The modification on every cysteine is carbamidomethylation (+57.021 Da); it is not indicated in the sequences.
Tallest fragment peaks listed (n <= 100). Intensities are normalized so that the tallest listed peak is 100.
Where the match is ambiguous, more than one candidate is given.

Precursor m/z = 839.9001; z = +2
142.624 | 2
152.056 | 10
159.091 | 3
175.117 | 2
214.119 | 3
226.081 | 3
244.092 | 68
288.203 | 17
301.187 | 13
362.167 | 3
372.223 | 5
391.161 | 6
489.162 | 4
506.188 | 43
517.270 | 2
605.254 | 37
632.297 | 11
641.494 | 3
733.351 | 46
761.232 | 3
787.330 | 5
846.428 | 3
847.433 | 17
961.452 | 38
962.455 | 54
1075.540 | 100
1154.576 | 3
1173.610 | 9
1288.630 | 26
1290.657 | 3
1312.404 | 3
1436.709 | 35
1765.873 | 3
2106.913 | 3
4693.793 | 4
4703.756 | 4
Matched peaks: y(1) = 175.117, b(2)-H2O = 226.081, b(2) = 244.092, y(2) = 288.203, int FDV = 362.167, b(3) = 391.161, b(4)-NH3 = 489.162, b(4) = 506.188, y(4) = 517.270, b(5) = 605.254, y(5) = 632.297, y(6) = 733.351, y(7) = 846.428, y(8) = 961.452, y(10) = 1173.610, y(11) = 1288.630
Possible identities:
1. DQFDVIDLTDNDIR (confidence 0.99)
Mass error: +0.6 ppm
Matched intensity: 54%
Bond coverage: 11 of 13
Protein match: Probable U2 small nuclear ribonucleoprotein A' (mog-2, Q9BLB6)
Organism: Caenorhabditis elegans
Observed mass: 1677.786 Da
Residues the ladder does not order: D1-Q2, N11-D12

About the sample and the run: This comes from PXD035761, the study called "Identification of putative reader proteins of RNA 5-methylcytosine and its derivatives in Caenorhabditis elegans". The sample was prepared from Caenorhabditis elegans. Experimental condition: material: whole worm lysate, RNA bait pulldown; time: gravid adult; medium: NGM plates with E. coli HB101. Proteolysis: trypsin. Note that the instrument was Q Exactive. Processing: isotope clusters collapsed and converted to charge 1; other peaks left as measured.